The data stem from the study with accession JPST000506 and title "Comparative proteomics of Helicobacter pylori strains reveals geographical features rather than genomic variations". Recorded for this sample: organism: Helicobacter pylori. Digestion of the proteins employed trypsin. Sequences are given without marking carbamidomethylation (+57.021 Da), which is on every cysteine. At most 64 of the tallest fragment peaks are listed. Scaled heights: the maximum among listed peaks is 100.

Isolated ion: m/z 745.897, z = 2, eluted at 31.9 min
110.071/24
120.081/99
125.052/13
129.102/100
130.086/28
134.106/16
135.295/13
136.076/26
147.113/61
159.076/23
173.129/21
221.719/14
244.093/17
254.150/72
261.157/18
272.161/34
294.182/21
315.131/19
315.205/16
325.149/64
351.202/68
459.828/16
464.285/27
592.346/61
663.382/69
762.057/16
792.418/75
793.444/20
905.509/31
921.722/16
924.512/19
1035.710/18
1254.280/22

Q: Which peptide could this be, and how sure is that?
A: ASLADQIEAGAIGFK (confident)

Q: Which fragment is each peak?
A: 129.102 y1-18 | 120.081 imm(F) | 792.418 y8 | 254.150 b3-18 | 663.382 y7 | 351.202 y3 | 147.113 y1 | 592.346 y6 | 272.161 b3 | 905.509 y9 | 130.086 y1-17 | 464.285 y4 | 159.076 b2 | 294.182 y2 | 315.131 int. ADQ | 244.093 int. DQ